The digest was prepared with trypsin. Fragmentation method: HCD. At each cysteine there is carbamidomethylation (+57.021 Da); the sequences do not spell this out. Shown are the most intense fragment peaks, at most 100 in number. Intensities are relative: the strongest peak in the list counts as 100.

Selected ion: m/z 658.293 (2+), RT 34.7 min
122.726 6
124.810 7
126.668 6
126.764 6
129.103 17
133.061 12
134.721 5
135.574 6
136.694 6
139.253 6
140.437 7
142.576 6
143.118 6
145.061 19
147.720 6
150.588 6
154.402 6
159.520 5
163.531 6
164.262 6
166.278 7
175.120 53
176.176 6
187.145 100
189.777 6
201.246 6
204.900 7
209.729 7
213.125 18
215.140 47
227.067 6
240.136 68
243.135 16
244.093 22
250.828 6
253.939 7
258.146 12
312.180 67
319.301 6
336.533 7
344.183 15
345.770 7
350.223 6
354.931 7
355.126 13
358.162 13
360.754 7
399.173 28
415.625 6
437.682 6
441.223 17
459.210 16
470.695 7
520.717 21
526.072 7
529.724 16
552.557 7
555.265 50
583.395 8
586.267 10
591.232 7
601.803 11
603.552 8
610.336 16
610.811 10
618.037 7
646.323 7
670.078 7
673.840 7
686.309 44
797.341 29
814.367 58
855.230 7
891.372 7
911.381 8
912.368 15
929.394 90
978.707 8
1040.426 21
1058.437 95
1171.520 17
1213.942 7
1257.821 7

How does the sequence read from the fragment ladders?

Since the precursor at m/z 658.293 has charge 2+, its neutral mass is 1314.571 Da.

y ladder (C-terminus first), start = water + proton (19.018):
y1 175.120: +156.102 = R
y2 312.180: +137.060 = H
y3 441.223: +129.043 = E
y4 555.265: +114.042 = N
y5 686.309: +131.044 = M
y6 814.367: +128.058 = Q
y7 929.394: +115.027 = D
y8 1058.437: +129.043 = E
y9 1171.520: +113.083 = L/I
Last y ion to whole peptide (MH+): 144.06 = possibly G + S (order not shown)

Starting from a proton (1.007), the b series reads from the N-terminus:
b 145.061: +144.054 = possibly G + S (order not shown)
b 258.146: +113.085 = L/I

Putting the steps together: <gap 144.054>LEDQMNEHR. This is not a full sequence. L is written for L/I.

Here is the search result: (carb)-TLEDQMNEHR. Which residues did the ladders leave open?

The gap of 144.054 is (carb)-T, calculated 144.053.
Peptide mass: 1314.562 Da (calculated).

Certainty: confident
Labelled peaks:
ion	m/z
b1+	145.061
y1+	175.120
int. LE-CO	215.140
b2-H2O+	240.136
int. LE	243.135
int. DQ	244.093
b2+	258.146
y2+	312.180
int. LED	358.162
y6-NH3++	399.173
y3+	441.223
y8-H2O++	520.717
y8++	529.724
y4+	555.265
y9++	586.267
y5+	686.309
y6-NH3+	797.341
y6+	814.367
y7-H2O+	911.381
y7-NH3+	912.368
y7+	929.394
y8-H2O+	1040.426
y8+	1058.437
y9+	1171.520